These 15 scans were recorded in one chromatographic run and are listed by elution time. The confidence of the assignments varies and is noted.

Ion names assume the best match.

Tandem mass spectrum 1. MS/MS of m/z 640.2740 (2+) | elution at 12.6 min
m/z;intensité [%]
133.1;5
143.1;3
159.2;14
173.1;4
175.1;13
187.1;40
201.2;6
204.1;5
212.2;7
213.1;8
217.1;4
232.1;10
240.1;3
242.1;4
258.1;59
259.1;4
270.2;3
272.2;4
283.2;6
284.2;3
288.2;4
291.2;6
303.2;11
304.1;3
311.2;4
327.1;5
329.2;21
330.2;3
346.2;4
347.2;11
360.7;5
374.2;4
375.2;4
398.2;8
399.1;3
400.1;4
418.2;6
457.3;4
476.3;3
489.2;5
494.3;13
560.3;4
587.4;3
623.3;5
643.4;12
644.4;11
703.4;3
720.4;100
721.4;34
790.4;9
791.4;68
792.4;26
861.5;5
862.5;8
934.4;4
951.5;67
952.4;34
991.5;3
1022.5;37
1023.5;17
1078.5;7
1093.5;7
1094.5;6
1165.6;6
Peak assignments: 159.2: a2, 175.1: y1, 187.1: b2, 240.1: b3-H2O, 258.1: b3, 272.2: y2-H2O, 311.2: b4-H2O, 329.2: b4, 347.2: y3, 360.7: y6^2, 489.2: b5, 494.3: y4, 560.3: b6, 623.3: y5, 703.4: y6-NH3, 720.4: y6, 721.4: y6 M+1, 791.4: y7, 792.4: y7 M+1, 934.4: y8-NH3, 951.5: y8, 952.4: y8 M+1, 1022.5: y9, 1023.5: y9 M+1, 1093.5: y10, 1094.5: y10 M+1
Match: DAAAC(cam)APEFGDR
Match confidence: 99%
Lower-ranked matches: none
Mods: carbamidomethylation on C5
Elemental formula: C52H78N16O20S
Residues the ladder does not order: D1-A2, G10-D11

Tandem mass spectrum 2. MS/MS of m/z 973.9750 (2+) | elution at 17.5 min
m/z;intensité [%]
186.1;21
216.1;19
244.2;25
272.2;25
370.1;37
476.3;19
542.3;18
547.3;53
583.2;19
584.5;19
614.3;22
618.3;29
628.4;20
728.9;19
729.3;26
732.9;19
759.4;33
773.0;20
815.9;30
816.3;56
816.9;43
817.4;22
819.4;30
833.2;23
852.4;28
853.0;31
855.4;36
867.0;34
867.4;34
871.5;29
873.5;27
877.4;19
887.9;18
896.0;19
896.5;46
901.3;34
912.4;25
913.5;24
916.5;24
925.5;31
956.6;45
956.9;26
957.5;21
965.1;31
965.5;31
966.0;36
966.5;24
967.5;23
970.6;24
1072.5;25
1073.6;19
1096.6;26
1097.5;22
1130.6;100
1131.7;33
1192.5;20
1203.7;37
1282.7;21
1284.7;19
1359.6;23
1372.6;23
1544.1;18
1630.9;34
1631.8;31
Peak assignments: 216.1: b2, 476.3: y4, 547.3: y5, 614.3: b6-NH3, 628.4: y6-H2O, 759.4: y7, 816.3: y14^2, 896.5: y8, 965.1: precursor-H2O^2, 966.0: precursor-NH3^2, 1130.6: y10, 1131.7: y10 M+1, 1284.7: b11-NH3, 1630.9: y14, 1631.8: y14 M+1
Match: NTTADQWPHHLVAAEEK
Match confidence: 99%
Lower-ranked matches: none
Mods: none
Elemental formula: C85H127N25O28
Residues the ladder does not order: N1-T2, A4-W7, P8-H9, L11-V12, A14-K17

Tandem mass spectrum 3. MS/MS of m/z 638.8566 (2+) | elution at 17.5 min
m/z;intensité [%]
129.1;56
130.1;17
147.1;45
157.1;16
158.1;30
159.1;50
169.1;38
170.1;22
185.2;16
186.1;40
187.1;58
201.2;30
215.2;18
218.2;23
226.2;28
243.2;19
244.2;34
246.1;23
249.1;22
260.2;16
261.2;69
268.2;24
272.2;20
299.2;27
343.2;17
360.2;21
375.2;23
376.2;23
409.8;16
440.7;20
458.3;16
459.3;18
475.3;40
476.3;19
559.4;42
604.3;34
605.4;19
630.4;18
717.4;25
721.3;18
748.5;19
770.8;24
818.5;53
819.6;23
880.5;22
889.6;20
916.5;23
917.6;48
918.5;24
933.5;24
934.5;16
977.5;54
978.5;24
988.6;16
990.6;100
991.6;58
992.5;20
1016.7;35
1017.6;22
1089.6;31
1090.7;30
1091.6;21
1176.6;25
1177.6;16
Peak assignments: 129.1: y1-H2O, 147.1: y1, 243.2: y2-H2O, 244.2: y2-NH3, 261.2: y2, 343.2: b3, 360.2: y3, 409.8: b7^2, 459.3: y4, 818.5: b7, 819.6: b7 M+1, 889.6: a8, 917.6: b8, 918.5: b8 M+1, 988.6: a9, 1016.7: b9, 1017.6: b9 M+1
Match: ARDYLQAVVNK
Match confidence: 95%
Lower-ranked matches: ADRYLQAVVNK (5%)
Mods: none
Elemental formula: C56H93N17O17
Residues the ladder does not order: A1-D3, Y4-A7

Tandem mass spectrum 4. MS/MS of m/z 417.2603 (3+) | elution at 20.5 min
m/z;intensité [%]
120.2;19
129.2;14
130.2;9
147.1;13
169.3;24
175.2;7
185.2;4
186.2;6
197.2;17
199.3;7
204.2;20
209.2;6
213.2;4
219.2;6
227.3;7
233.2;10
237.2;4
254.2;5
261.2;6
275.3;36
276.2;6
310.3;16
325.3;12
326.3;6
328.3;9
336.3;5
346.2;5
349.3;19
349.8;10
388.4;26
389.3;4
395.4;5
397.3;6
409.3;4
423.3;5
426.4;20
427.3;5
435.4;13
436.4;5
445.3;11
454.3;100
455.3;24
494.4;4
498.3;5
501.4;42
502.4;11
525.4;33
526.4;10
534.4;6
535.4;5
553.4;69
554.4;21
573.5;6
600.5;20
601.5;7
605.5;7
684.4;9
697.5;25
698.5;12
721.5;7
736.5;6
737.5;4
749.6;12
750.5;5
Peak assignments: 129.2: a1 or y1-H2O, 147.1: y1, 186.2: y2-H2O, 204.2: y2, 237.2: b2-NH3, 254.2: b2, 275.3: y3, 325.3: b3, 349.3: y7^2, 388.4: y4, 389.3: y4 M+1, 426.4: a4, 454.3: b4, 455.3: b4 M+1, 501.4: y5, 502.4: y5 M+1, 525.4: a5, 553.4: b5, 554.4: b5 M+1, 600.5: y6, 601.5: y6 M+1, 697.5: y7, 698.5: y7 M+1, 749.6: b7, 750.5: b7 M+1
Match: RPAEVPVLLAGK
Match confidence: 99%
Lower-ranked matches: none
Mods: none
Elemental formula: C57H100N16O15
Residues the ladder does not order: R1-P2

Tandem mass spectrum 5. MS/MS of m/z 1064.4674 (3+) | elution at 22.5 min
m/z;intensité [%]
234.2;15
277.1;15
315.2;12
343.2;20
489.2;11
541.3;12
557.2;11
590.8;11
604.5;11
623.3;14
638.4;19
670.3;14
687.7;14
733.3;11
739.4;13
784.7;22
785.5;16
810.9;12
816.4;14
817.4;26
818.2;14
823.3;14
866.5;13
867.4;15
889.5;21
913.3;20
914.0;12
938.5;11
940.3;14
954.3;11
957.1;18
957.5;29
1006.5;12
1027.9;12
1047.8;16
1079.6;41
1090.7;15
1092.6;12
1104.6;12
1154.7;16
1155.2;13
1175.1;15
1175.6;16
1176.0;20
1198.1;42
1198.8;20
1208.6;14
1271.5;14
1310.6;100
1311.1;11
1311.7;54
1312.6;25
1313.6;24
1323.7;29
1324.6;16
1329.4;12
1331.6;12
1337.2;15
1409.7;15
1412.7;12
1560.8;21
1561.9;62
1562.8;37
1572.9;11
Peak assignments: 234.2: y2, 867.4: y7, 1079.6: y9, 1154.7: y20^2, 1198.1: y21^2, 1208.6: y10, 1323.7: y11, 1324.6: y11 M+1, 1337.2: y23^2
Match: SDDGGSDYSTTNVQVENVDEPDYLKNDSK
Match confidence: 90%
Lower-ranked matches: none
Mods: none
Elemental formula: C131H199N35O58
Residues the ladder does not order: S1-S6, D7-Y8, T10-V18, P21-D22, Y23-D27, S28-K29

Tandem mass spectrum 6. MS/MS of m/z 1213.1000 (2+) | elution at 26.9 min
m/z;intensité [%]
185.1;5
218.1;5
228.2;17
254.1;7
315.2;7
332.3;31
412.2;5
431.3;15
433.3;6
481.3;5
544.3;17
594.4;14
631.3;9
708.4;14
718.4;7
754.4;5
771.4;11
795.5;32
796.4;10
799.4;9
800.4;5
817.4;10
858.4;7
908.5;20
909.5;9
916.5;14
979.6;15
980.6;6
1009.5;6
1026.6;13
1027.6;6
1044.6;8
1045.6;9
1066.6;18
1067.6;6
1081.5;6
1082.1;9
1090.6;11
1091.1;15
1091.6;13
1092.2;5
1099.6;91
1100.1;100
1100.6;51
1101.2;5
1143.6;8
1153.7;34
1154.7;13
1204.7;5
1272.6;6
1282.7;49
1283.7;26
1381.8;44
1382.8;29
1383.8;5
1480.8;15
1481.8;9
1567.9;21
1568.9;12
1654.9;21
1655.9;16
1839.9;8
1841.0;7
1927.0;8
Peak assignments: 218.1: y2, 228.2: b2, 315.2: y3-NH3, 332.3: y3, 412.2: b4, 431.3: y4, 481.3: b5-H2O, 594.4: y5, 708.4: y6, 754.4: b8-NH3, 771.4: b8, 795.5: y7, 796.4: y7 M+1, 858.4: b9, 908.5: y8, 909.5: y8 M+1, 979.6: y9, 980.6: y9 M+1, 1026.6: b11-H2O, 1044.6: b11, 1066.6: y10, 1067.6: y10 M+1, 1090.6: y22-H2O^2, 1099.6: y22^2, 1143.6: b12, 1153.7: y11, 1154.7: y11 M+1, 1272.6: b13, 1282.7: y12, 1283.7: y12 M+1, 1381.8: y13, 1382.8: y13 M+1, 1480.8: y14, 1481.8: y14 M+1, 1567.9: y15, 1568.9: y15 M+1, 1654.9: y16, 1655.9: y16 M+1, 1839.9: y18, 1841.0: y18 M+1, 1927.0: y19
Match: INPSSSGQSSVVESSALSNYVNAK
Match confidence: 99%
Lower-ranked matches: none
Mods: none
Elemental formula: C101H165N29O40
Residues the ladder does not order: I1-N2, P3-S4, G7-Q8, A23-K24

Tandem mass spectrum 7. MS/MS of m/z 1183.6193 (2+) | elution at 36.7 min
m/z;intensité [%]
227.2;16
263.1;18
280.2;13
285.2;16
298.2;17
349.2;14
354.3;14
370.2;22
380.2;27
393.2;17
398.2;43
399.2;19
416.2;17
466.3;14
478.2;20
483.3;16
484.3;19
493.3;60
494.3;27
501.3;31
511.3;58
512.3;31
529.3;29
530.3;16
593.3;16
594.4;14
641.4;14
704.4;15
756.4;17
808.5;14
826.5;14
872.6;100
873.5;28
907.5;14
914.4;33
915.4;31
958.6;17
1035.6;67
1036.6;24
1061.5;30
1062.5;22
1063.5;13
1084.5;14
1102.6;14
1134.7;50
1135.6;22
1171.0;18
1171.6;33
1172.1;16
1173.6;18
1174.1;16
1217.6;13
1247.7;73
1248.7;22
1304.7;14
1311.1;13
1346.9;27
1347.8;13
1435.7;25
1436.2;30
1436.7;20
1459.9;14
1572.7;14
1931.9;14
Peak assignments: 704.4: y7, 872.6: y9, 873.5: y9 M+1, 907.5: b8, 1035.6: y10, 1036.6: y10 M+1, 1102.6: b10-NH3, 1134.7: y11, 1135.6: y11 M+1, 1247.7: y12, 1248.7: y12 M+1, 1346.9: y13, 1347.8: y13 M+1, 1459.9: y14, 1931.9: b18-NH3
Match: LADYNQSDLVIVYPATANTLGK
Match confidence: 90%
Lower-ranked matches: none
Mods: none
Elemental formula: C106H168N26O35
Residues the ladder does not order: L1-D8, P14-A15, T16-K22

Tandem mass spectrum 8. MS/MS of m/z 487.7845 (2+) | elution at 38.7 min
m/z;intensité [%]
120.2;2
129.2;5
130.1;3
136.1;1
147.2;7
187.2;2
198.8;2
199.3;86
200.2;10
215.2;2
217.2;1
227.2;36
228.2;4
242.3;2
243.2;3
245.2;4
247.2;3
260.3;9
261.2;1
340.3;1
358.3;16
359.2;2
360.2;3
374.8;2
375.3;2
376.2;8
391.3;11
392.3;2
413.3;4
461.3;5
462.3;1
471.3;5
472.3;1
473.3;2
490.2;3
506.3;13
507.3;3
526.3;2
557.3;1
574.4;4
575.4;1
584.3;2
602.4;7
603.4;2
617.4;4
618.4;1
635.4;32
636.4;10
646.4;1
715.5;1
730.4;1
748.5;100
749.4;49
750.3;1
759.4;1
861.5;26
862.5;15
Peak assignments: 129.2: y1-H2O, 147.2: y1, 199.3: a2, 227.2: b2, 243.2: y2-NH3, 260.3: y2, 374.8: y6^2, 391.3: y3, 392.3: y3 M+1, 506.3: y4, 507.3: y4 M+1, 584.3: b5, 617.4: y5-H2O, 635.4: y5, 636.4: y5 M+1, 715.5: b6, 748.5: y6, 749.4: y6 M+1, 861.5: y7, 862.5: y7 M+1
Match: LLIEDMLK
Match confidence: 99%
Lower-ranked matches: none
Mods: none
Elemental formula: C44H79N9O13S
Residues the ladder does not order: none

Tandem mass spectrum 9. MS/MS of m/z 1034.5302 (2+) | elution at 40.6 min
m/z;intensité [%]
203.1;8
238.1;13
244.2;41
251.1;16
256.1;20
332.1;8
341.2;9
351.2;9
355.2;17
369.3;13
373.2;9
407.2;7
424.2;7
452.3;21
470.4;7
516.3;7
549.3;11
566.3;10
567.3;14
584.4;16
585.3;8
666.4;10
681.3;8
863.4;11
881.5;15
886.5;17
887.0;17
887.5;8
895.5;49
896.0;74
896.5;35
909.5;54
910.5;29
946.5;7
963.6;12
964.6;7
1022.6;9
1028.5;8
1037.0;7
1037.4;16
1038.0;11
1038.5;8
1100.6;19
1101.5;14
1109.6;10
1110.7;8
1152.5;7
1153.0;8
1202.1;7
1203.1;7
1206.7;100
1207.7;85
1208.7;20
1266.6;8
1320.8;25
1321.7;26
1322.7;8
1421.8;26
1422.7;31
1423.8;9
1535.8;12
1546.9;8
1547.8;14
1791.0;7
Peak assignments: 244.2: y2, 251.1: a2, 355.2: y3-H2O, 373.2: y3, 516.3: b5-H2O, 886.5: y16-H2O^2, 895.5: y16^2, 909.5: y7, 910.5: y7 M+1, 1022.6: y8, 1028.5: b10-H2O, 1109.6: y9, 1110.7: y9 M+1, 1206.7: y10, 1207.7: y10 M+1, 1320.8: y11, 1421.8: y12
Match: FMPGTLTNPSLPYYIEPK
Match confidence: 99%
Lower-ranked matches: none
Mods: none
Elemental formula: C98H146N20O27S
Residues the ladder does not order: F1-M2, P3-L6, P12-I15, P17-K18

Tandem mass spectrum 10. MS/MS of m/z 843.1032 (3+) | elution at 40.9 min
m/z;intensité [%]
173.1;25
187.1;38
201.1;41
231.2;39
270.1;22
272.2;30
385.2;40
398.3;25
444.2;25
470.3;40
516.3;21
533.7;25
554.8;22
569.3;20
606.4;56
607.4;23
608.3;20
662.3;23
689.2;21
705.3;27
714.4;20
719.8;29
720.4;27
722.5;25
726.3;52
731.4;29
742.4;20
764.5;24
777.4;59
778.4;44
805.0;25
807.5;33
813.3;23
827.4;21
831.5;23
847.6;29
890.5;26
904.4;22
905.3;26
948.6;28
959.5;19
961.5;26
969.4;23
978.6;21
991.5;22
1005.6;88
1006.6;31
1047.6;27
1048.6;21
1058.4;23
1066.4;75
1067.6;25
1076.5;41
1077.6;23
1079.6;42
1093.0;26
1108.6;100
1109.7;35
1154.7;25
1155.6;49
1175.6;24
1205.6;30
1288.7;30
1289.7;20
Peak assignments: 742.4: b13^2, 1093.0: y21^2, 1155.6: b22^2, 1175.6: y12
Match: SQQNSLIYPTGYMANLGSISAIAK
Match confidence: 60%
Lower-ranked matches: none

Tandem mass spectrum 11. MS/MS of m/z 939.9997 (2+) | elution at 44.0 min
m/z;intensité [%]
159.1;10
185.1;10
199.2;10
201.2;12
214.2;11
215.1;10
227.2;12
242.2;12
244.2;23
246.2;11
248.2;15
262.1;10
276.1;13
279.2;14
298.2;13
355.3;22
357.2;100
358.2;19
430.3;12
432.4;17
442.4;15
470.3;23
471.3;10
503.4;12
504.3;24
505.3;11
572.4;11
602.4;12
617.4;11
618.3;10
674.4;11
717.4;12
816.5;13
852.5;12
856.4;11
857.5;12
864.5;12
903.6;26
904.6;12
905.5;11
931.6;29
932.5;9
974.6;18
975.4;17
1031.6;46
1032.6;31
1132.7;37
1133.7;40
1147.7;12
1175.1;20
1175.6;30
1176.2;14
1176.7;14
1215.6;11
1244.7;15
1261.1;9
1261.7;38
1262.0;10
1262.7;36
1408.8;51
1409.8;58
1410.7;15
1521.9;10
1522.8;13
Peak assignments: 201.2: a2, 248.2: y2, 357.2: b3, 358.2: b3 M+1, 432.4: y4, 442.4: a4, 470.3: b4, 471.3: b4 M+1, 503.4: y5, 602.4: y6, 617.4: b5, 717.4: y7, 816.5: y8, 903.6: y9, 974.6: y10, 1031.6: y11, 1032.6: y11 M+1, 1132.7: y12, 1133.7: a11, 1244.7: y13-NH3, 1261.7: y13, 1408.8: y14, 1521.9: y15
Match: IDQIFETGASVDVAAITK as its M+1 isotope
Match confidence: 90%
Lower-ranked matches: none
Mods: none
Elemental formula: C83H136N20O29
Residues the ladder does not order: I1-Q3, A15-I16, T17-K18

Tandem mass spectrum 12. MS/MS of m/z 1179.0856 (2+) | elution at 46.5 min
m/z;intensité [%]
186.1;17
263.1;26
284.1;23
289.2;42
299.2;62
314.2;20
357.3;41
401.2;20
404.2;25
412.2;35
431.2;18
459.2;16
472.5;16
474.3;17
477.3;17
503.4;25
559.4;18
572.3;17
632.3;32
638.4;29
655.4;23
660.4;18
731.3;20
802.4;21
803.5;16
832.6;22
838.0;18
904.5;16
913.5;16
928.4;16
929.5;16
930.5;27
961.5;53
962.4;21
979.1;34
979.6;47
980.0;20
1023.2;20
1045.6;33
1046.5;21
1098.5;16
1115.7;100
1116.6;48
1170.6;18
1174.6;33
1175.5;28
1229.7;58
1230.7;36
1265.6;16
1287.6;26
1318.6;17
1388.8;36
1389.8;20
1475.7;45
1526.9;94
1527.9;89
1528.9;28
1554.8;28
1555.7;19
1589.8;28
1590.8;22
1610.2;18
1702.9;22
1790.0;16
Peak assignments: 186.1: b2, 289.2: y2, 299.2: b3, 404.2: y3, 412.2: b4, 503.4: y4, 632.3: y5, 638.4: b6-NH3, 655.4: b6, 802.4: y7, 913.5: y8-NH3, 930.5: y8, 1045.6: y9, 1046.5: y9 M+1, 1174.6: y10, 1175.5: y10 M+1, 1287.6: y11, 1388.8: y12, 1389.8: y12 M+1, 1475.7: y13, 1589.8: y14, 1590.8: y14 M+1, 1702.9: y15
Match: NALINELNSTLEDQGLEVDNR
Match confidence: 99%
Lower-ranked matches: none
Mods: none
Elemental formula: C97H161N29O39
Residues the ladder does not order: N1-A2, N5-E6, G15-L16, N20-R21

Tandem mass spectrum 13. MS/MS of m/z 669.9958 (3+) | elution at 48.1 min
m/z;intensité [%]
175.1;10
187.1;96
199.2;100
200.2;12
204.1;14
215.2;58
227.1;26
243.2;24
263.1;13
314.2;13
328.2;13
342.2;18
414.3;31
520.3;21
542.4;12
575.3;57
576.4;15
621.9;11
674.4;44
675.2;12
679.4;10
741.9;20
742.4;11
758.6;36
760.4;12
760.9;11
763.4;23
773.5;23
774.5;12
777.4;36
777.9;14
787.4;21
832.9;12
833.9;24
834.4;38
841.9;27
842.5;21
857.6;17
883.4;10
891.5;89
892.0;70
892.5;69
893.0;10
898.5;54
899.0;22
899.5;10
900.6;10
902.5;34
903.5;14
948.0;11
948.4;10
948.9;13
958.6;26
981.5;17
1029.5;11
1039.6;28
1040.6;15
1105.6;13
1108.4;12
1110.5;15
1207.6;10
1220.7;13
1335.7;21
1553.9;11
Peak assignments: 175.1: y1, 199.2: a2, 227.1: b2, 314.2: a3, 342.2: b3, 520.3: y9^2, 575.3: y5, 576.4: y5 M+1, 674.4: y6, 675.2: y6 M+1, 760.4: y13^2, 773.5: y7, 774.5: y7 M+1, 833.9: y14^2, 891.5: y15^2, 902.5: y8, 903.5: y8 M+1, 948.0: y16^2, 1039.6: y9, 1040.6: y9 M+1
Match: LIDFYDAMHEVVPTAMR
Match confidence: 99%
Lower-ranked matches: none
Mods: none
Elemental formula: C90H138N22O26S2
Residues the ladder does not order: Y5-M8, P13-M16

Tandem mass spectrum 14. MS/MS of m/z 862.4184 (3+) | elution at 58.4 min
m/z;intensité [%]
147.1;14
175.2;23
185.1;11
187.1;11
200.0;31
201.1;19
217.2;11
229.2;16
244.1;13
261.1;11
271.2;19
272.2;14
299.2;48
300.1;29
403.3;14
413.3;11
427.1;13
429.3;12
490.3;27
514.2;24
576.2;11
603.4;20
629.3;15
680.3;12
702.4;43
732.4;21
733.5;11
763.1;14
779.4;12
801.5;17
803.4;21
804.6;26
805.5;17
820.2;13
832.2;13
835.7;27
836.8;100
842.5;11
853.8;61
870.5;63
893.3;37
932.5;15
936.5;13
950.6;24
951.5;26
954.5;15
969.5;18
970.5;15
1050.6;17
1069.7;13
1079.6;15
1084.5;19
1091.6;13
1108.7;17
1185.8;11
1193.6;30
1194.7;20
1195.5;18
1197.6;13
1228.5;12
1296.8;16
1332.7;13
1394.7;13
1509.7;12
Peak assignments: 147.1: y1, 187.1: y2-NH3, 413.3: b4, 514.2: b5, 702.4: y13-H2O^2, 801.5: b15-H2O^2, 853.8: y16-H2O^2, 1228.5: y23^2
Match: ELLGTFTVDSTNIMPDSVFEANGK
Match confidence: 50%
Lower-ranked matches: none

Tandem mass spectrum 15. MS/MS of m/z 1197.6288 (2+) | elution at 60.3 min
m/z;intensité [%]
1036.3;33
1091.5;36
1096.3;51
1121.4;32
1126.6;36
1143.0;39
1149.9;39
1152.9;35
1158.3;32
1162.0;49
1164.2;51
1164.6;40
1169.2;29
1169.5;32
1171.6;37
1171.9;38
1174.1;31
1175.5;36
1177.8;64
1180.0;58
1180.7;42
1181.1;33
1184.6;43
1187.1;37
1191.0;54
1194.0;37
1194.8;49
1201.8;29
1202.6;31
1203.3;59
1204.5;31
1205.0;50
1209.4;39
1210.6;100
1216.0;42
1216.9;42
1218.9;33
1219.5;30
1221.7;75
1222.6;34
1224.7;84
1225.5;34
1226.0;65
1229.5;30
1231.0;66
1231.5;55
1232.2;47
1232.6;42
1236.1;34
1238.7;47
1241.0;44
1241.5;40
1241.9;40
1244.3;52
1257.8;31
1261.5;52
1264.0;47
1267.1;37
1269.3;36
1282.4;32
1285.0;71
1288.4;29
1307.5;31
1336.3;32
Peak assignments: 1169.5: b12
Match: VLGVTALGDTLESAIANAYTASEK
Match confidence: 60%
Lower-ranked matches: none

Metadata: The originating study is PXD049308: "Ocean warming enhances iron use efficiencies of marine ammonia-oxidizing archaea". The sample was sourced from Nitrosopumilus maritimus SCM1. Experimental condition: strain: SCM1; material: whole cells; medium: trace metal clean medium with 1 mM ammonia. Digested with trypsin. The mass spectrometer was Orbitrap Fusion. Expect fragment mass errors of up to 0.5 m/z.